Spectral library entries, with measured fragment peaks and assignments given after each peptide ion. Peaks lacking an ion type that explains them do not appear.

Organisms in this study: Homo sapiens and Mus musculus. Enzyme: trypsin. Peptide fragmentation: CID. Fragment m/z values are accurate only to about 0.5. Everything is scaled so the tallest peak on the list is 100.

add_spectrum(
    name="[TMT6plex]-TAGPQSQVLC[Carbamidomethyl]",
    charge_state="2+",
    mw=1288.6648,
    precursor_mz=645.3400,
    data=[(292.12, 44, "y2"), (391.21, 11, "y3"), (402.34, 33, "b2"), (459.27, 5, "b3"), (519.31, 5, "y4"), (556.42, 73, "b4"), (557.32, 5, "b4 M+1"), (606.23, 8, "y5"), (636.38, 14, "precursor-H2O++"), (684.26, 8, "b5"), (771.56, 9, "b6"), (888.38, 39, "y8"), (889.32, 4, "y8 M+1"), (899.40, 21, "b7"), (959.39, 3, "y9"), (998.55, 100, "b8"), (999.71, 5, "b8 M+1"), (1111.66, 54, "b9"), (1112.49, 10, "b9 M+1")]
)
Confidence: very strong, 99%